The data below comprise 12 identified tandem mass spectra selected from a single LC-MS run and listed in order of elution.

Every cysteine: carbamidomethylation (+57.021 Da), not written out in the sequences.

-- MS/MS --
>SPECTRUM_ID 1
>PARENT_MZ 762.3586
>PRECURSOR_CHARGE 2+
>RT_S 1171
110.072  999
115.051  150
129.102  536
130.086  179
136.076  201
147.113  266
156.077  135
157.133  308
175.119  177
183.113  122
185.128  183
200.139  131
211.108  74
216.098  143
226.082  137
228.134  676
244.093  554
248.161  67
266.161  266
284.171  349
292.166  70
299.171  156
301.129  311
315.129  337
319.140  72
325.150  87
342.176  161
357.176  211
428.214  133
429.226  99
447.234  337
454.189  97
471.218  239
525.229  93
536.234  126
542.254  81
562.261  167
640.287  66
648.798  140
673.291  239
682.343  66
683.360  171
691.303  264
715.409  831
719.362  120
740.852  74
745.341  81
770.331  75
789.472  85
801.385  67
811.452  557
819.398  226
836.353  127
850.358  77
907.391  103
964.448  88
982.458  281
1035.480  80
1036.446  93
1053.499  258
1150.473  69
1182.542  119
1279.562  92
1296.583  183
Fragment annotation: Imm-H (110.072); b1+ (115.051); y1-H2O+ (129.102); y1-NH3+ (130.086); Imm-Y (136.076); y1+ (147.113); a2+ (200.139); internal NE-CO (216.098); internal NE-H2O (226.082); b2+ (228.134); internal NE (244.093); y2-H2O+ (266.161); y2+ (284.171); internal YK (292.166); internal YH (301.129); internal NEA (315.129); b3-NH3+ (325.150); b3+ (342.176); internal INE (357.176); internal INEA (428.214); y3-H2O+ (429.226); y3+ (447.234); b4-NH3+ (454.189); b4+ (471.218); b5-NH3+ (525.229); internal YKED (536.234); b5+ (542.254); y4+ (562.261); y10-NH3++ (640.287); y10++ (648.798); y5-H2O+ (673.291); y5+ (691.303); y6-H2O+ (801.385); y6+ (819.398); y7-H2O+ (964.448); y7+ (982.458); y8-H2O+ (1035.480); y8+ (1053.499); y9+ (1182.542); y10-NH3+ (1279.562); y10+ (1296.583)
Peptide matches:
1) [Carbamyl]-AINEAYKEDYHK, firm, 99%
Chemical formula: C67H98N18O23 | Source protein: Annexin A6 (ANXA6, P08133) | Order not shown by the fragments: none

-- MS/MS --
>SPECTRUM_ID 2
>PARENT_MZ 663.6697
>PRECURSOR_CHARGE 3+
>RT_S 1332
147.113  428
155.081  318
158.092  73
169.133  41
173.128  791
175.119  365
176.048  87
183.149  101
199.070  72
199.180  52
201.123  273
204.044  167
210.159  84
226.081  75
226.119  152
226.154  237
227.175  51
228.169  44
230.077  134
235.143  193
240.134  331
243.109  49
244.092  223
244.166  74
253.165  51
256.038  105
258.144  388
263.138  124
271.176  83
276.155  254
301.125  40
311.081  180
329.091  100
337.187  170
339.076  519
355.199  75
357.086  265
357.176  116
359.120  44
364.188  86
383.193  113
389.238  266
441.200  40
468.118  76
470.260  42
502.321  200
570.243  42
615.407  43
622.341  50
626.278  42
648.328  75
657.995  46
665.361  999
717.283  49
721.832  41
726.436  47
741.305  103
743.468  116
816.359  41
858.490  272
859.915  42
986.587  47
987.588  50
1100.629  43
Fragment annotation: y1+ (147.113); b2-H2O+ (253.165); y2-H2O+ (258.144); b2+ (271.176); y2+ (276.155); internal DQI (357.176); internal NED (359.120); b3-NH3+ (383.193); y3+ (389.238); internal DQIL (470.260); y4+ (502.321); y5+ (615.407); b5-NH3+ (626.278); p-NH3+++ (657.995); y6-NH3+ (726.436); b6-NH3+ (741.305); y6+ (743.468); y7+ (858.490); y14++ (859.915); y8+ (986.587); y8+ iso1 (987.588); y9+ (1100.629)
Peptide matches:
1) [Carbamyl]-KVENEDMNKDQILLEK, firm, 99%
Chemical formula: C83H141N23O31S | Source protein: Septin-2 (SEPTIN2, Q15019) | Order not shown by the fragments: K1-V2, E3-M7

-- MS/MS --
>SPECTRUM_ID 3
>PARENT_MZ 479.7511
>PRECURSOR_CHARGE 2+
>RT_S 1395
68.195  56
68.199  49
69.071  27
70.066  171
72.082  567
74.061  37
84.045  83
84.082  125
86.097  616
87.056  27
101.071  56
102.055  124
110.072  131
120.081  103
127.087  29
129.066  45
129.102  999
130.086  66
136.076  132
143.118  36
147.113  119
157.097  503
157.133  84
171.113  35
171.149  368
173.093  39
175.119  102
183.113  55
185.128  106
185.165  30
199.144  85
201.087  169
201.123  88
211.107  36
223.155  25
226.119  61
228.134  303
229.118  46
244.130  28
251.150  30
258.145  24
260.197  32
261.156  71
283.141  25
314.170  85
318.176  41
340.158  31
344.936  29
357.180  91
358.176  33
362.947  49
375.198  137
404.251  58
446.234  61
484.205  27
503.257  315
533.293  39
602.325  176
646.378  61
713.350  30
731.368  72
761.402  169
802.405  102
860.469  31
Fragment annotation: Imm-V (72.082); Imm-E-H2O (84.045); Imm-K-NH3 (84.082); Imm-L/I (86.097); Imm-N (87.056); internal GA-CO (101.071); Imm-E (102.055); internal GA (129.066); a1+ (129.102); y1-NH3+ (130.086); y1+ (147.113); b1+ (157.097); internal AE-CO (173.093); internal AE (201.087); internal EV-CO (201.123); internal EV-H2O (211.107); b2+ (228.134); internal EV (229.118); y2-NH3+ (244.130); y2+ (261.156); y3+ (318.176); b3+ (357.180); y4-NH3+ (358.176); y4+ (375.198); y5+ (446.234); y6+ (503.257); y7+ (602.325); y8-H2O+ (713.350); y8+ (731.368); y9+ (802.405)
Peptide matches:
1) [Carbamyl]-IAEVGAGGNK, firm, 99%
Chemical formula: C39H67N13O15 | Source protein: Transcriptional activator protein Pur-alpha (PURA, Q00577) | Order not shown by the fragments: none

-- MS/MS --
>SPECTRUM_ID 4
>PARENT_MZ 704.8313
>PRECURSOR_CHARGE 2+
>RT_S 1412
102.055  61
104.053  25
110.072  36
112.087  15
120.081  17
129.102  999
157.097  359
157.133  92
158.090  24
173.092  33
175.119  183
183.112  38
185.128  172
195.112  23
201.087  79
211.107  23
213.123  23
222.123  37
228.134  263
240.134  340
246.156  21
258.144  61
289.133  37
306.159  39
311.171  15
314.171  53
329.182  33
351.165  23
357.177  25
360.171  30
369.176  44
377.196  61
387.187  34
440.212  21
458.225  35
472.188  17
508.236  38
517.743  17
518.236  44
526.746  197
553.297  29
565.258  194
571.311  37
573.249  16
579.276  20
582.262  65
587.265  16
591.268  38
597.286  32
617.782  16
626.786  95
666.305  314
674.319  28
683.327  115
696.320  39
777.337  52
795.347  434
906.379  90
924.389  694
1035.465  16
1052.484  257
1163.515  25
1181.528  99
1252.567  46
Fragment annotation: Imm-E (102.055); Imm-M (104.053); Imm-R-NH3 (112.087); a1+ (129.102); b1+ (157.097); y1-NH3+ (158.090); internal AE-CO (173.092); y1+ (175.119); internal AE (201.087); b2+ (228.134); internal EK-H2O (240.134); internal EK (258.144); y2-NH3+ (289.133); y2+ (306.159); a3+ (329.182); b3+ (357.177); y3-NH3+ (360.171); internal EKE-H2O (369.176); y3+ (377.196); internal EKE (387.187); internal AEKE (458.225); y4+ (508.236); y9-H2O++ (517.743); y9-NH3++ (518.236); y9++ (526.746); y5+ (565.258); y10-H2O++ (582.262); y10++ (591.268); b5-NH3+ (597.286); y11++ (626.786); y6+ (666.305); p-NH3++ (696.320); y7-H2O+ (777.337); y7+ (795.347); y8-H2O+ (906.379); y8+ (924.389); y9-NH3+ (1035.465); y9+ (1052.484); y10-H2O+ (1163.515); y10+ (1181.528); y11+ (1252.567)
Peptide matches:
1) [Carbamyl]-LAEKEETGMAMR, firm, 99%
Chemical formula: C56H97N17O21S2 | Source protein: Protein-glutamine gamma-glutamyltransferase 2 (TGM2, P21980) | Order not shown by the fragments: none

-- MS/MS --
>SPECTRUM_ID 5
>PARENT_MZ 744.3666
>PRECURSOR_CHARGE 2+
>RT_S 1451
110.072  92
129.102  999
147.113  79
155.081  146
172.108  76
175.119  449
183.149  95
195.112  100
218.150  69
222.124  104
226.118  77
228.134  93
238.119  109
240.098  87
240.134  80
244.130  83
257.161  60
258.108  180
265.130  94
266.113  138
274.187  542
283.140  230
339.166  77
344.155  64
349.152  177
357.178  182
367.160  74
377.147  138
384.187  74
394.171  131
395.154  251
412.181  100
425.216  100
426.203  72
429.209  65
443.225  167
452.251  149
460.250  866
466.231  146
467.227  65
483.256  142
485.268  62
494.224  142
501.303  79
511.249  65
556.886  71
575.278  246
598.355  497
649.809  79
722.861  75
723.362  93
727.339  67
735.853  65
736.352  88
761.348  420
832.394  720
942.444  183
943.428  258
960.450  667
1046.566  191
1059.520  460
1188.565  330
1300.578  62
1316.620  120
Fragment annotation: b1+ (172.108); y1+ (175.119); internal VQ (228.134); internal QE-H2O (240.098); y2-NH3+ (257.161); internal QE (258.108); y2+ (274.187); b2-NH3+ (283.140); internal QEV-H2O (339.166); internal QEV (357.178); b3-NH3+ (412.181); b3+ (429.209); y4-NH3+ (443.225); y4+ (460.250); b4-NH3+ (511.249); y5+ (575.278); y11-H2O++ (649.809); p-NH3++ (735.853); p-NH3++ iso1 (736.352); y7+ (832.394); y8-H2O+ (942.444); y8-NH3+ (943.428); y8+ (960.450); y9+ (1059.520); y10+ (1188.565); y11+ (1316.620)
Peptide matches:
1) [Carbamyl]-KQEVQAWDGEVR, firm, 99%
Chemical formula: C63H98N20O22 | Source protein: Ubiquitin carboxyl-terminal hydrolase 5 (USP5, P45974) | Order not shown by the fragments: A6-W7, G9-E10

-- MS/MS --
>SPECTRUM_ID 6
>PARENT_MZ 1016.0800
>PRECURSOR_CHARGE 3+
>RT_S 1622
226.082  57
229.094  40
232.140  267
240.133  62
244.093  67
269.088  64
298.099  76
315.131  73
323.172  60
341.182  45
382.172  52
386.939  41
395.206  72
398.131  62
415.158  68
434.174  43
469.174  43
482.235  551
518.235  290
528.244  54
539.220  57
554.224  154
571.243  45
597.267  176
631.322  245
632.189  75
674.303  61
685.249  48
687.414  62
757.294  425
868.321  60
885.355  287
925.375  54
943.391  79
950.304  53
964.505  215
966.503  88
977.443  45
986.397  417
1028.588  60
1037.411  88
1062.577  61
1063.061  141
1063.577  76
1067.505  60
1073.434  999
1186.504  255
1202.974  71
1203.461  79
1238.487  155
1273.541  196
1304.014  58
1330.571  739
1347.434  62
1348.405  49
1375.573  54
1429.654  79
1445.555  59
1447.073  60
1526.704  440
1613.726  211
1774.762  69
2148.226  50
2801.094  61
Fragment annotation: internal NE-H2O (226.082); internal NN (229.094); y2+ (232.140); internal NE (244.093); internal CH (298.099); internal NEA (315.131); internal SPVG (341.182); y3+ (395.206); internal GNNE (415.158); y7-H2O++ (434.174); y4+ (482.235); b5-NH3+ (554.224); b5+ (571.243); y5+ (597.267); y6+ (757.294); y7-NH3+ (868.321); y7+ (885.355); y8+ (986.397); y9+ (1073.434); y10+ (1186.504); y21++ (1202.974); y22++ (1238.487); y11+ (1273.541); y12+ (1330.571); y13+ (1429.654); y26++ (1445.555); y14+ (1526.704); y15+ (1613.726)
Peptide matches:
1) [Carbamyl]-LGNNEACSSCHCSPVGSLSTQCDSYGR, firm, 99%
Chemical formula: C117H184N40O48S4 | Source protein: Laminin subunit gamma-1 (LAMC1, P11047) | Order not shown by the fragments: G2-E5, C7-C12, G26-R27

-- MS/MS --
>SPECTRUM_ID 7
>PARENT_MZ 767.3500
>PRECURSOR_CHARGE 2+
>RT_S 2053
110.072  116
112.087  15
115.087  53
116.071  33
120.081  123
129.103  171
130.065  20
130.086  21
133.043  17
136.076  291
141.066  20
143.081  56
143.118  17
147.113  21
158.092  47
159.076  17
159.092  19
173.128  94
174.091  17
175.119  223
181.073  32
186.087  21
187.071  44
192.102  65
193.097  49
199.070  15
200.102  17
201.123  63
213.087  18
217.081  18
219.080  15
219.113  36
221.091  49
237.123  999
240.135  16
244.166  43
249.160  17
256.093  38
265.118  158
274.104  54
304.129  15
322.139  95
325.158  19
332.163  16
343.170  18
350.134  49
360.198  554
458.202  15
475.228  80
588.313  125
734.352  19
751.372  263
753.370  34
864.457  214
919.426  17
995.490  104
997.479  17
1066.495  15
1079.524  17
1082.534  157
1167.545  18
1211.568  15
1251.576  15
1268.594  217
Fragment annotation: Imm-R-NH3 (112.087); Imm-Y (136.076); y1-NH3+ (158.092); internal GE-CO (159.076); y1+ (175.119); internal GQ (186.087); internal GE (187.071); internal YG-CO (193.097); internal ES-H2O (199.070); internal ES (217.081); internal SM (219.080); internal YG (221.091); a2+ (237.123); internal GES-H2O (256.093); b2+ (265.118); internal GES (274.104); b3-H2O+ (304.129); b3+ (322.139); internal SML (332.163); y3-NH3+ (343.170); internal YGE (350.134); y3+ (360.198); y4-NH3+ (458.202); y4+ (475.228); y5+ (588.313); y6-NH3+ (734.352); y6+ (751.372); y7+ (864.457); y8+ (995.490); y9+ (1082.534); y10+ (1211.568); y11-NH3+ (1251.576); y11+ (1268.594)
Peptide matches:
1) TYGESMLYLDGQR at M+1, good, 90%
Chemical formula: C66H101N17O23S | Source protein: Acyl-coenzyme A thioesterase 9, mitochondrial (ACOT9, Q9Y305) | Order not shown by the fragments: T1-Y2, G11-Q12

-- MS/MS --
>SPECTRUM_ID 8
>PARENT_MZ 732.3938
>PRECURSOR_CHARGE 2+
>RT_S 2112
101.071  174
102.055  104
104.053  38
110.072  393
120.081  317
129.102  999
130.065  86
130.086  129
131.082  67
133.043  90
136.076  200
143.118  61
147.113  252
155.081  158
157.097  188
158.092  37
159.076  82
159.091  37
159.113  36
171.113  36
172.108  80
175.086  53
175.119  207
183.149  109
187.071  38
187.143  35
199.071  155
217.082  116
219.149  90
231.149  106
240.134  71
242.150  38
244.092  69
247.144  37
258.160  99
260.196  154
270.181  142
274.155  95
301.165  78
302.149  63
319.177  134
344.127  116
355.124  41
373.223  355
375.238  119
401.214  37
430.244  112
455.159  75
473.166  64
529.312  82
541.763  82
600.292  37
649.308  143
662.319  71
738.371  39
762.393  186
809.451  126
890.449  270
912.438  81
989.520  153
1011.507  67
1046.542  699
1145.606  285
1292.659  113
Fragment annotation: Imm-Q (101.071); Imm-F (120.081); Imm-C(cam) (133.043); y1-NH3+ (158.092); b1+ (172.108); y1+ (175.119); b2-H2O+ (301.165); b2-NH3+ (302.149); b2+ (319.177); y3+ (375.238); b3-NH3+ (401.214); y5+ (649.308); y6+ (762.393); y7+ (890.449); y8+ (989.520); y9+ (1046.542); y10+ (1145.606)
Peptide matches:
1) [Carbamyl]-KFVGVQLCNSLR, firm, 99%
Chemical formula: C63H106N20O18S | Source protein: Target of Nesh-SH3 (ABI3BP, Q7Z7G0) | Order not shown by the fragments: C8-N9, S10-L11

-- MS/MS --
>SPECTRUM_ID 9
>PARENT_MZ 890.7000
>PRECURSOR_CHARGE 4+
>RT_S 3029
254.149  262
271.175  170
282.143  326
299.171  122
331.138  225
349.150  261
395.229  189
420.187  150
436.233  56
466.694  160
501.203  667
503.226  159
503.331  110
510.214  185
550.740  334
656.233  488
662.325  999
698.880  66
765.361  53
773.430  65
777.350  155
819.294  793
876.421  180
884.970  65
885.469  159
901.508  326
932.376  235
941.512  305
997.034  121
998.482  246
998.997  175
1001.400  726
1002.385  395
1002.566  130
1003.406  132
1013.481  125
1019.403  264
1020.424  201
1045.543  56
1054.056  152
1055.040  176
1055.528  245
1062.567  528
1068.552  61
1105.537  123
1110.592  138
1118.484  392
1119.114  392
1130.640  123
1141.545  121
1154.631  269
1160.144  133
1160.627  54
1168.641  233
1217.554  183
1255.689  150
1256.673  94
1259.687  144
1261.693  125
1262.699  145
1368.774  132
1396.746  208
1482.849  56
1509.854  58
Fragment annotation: y4+ (503.331); y12++ (698.880); y15++ (884.970); y8+ (901.508); y16++ (941.512); y17-NH3++ (997.034); y9+ (1002.566); y18-NH3++ (1054.056); y18++ (1062.567); y19-NH3++ (1110.592); y19++ (1119.114); y10+ (1130.640); y20-NH3++ (1160.144); y20++ (1168.641); y11+ (1259.687); y22++ (1261.693); y12+ (1396.746); y13+ (1509.854)
Peptide matches:
1) [Acetyl]-M[Oxidation]PCAEDYLSVVLNQLCVLHEKTPVSDRVTK, good, 90%
Chemical formula: C153H251N41O50S3 | Source protein: Albumin (ALB, P02768) | Order not shown by the fragments: M1-L8, S9-V10, N13-Q14, C16-V17, P23-D26, R27-K30

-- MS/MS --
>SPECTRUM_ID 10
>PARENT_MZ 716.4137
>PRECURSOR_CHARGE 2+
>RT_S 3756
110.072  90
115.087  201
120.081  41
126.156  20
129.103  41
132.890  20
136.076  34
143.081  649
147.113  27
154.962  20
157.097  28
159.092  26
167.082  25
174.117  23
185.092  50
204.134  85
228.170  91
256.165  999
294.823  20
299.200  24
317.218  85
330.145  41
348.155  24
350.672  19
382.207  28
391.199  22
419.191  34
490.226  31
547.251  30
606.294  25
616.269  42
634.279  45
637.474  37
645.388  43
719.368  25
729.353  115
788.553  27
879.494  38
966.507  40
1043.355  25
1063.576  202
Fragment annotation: a1+ (115.087); y1-H2O+ (129.103); Imm-Y (136.076); b1+ (143.081); y1+ (147.113); internal PS-CO (157.097); internal PS-H2O (167.082); internal PS (185.092); y2+ (204.134); a2+ (228.170); b2+ (256.165); y3+ (317.218); internal PSY-H2O (330.145); internal PSY (348.155); internal PSYA (419.191); internal PSYAA (490.226); internal PSYAAG (547.251); y7+ (645.388); y9+ (879.494); y11+ (1063.576)
Peptide matches:
1) [Carbamyl]-VLIPSYAAGSIIGK, firm, 99%
Chemical formula: C66H110N16O19 | Order not shown by the fragments: P4-S5, Y6-A7, A8-I11

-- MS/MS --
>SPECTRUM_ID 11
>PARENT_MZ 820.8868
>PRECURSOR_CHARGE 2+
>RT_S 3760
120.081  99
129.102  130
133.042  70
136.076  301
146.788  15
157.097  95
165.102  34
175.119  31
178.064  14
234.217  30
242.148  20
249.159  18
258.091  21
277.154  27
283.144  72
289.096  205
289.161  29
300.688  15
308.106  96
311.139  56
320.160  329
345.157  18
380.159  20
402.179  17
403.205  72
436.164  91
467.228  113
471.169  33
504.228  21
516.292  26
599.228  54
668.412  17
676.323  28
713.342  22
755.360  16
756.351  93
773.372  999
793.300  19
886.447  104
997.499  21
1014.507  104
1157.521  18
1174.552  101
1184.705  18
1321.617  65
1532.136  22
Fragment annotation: Imm-F (120.081); a1+ (129.102); Imm-C(cam) (133.042); Imm-Y (136.076); b1+ (157.097); y1+ (175.119); internal QI (242.148); internal PC (258.091); internal YF-CO (283.144); internal CQ (289.096); y3+ (289.161); internal FC (308.106); internal YF (311.139); b2+ (320.160); internal CQI (402.179); y4+ (403.205); internal FCQ (436.164); b3+ (467.228); internal YFC (471.169); y5+ (516.292); internal YFCQ (599.228); y6+ (676.323); y7-NH3+ (756.351); y7+ (773.372); y8+ (886.447); y9-NH3+ (997.499); y9+ (1014.507); y10-NH3+ (1157.521); y10+ (1174.552); y11+ (1321.617)
Peptide matches:
1) [Carbamyl]-IYFCQIPCLNGGR, firm, 99%
Chemical formula: C71H109N21O20S2 | Source protein: Latent-transforming growth factor beta-binding protein 2 (LTBP2, Q14767) | Order not shown by the fragments: none

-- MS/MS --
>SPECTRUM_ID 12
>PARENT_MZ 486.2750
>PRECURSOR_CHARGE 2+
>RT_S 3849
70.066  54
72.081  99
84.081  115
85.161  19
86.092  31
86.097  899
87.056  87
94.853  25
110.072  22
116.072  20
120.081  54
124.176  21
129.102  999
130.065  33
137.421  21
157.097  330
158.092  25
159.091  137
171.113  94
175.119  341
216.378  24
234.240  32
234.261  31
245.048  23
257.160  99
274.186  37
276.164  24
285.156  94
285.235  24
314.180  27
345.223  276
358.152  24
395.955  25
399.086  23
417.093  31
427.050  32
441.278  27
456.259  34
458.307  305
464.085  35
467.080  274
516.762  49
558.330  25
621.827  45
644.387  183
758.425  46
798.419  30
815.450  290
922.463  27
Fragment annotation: Imm-V (72.081); Imm-L/I (86.097); Imm-N (87.056); a1+ (129.102); b1+ (157.097); y1-NH3+ (158.092); Imm-W (159.091); internal AV (171.113); y1+ (175.119); y2-NH3+ (257.160); y2+ (274.186); y5-NH3++ (314.180); y3+ (345.223); internal GNW (358.152); y4-NH3+ (441.278); y4+ (458.307); y5+ (644.387); y6+ (758.425); y7-NH3+ (798.419); y7+ (815.450)
Peptide matches:
1) [Carbamyl]-LGNWLAVR, firm, 99%
Chemical formula: C44H70N14O11 | Source protein: Tight junction protein 2 (TJP2, Q9UDY2) | Order not shown by the fragments: none

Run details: Species: Homo sapiens. Sample details: material: lung tissue; clinical group: adjacent non-tumor lung; method: label-free LC-MS/MS, Q Exactive, basic reversed-phase fractionation; fraction: bRPLC fraction 12. Enzyme used for proteolysis: trypsin. Ions fragmented via HCD.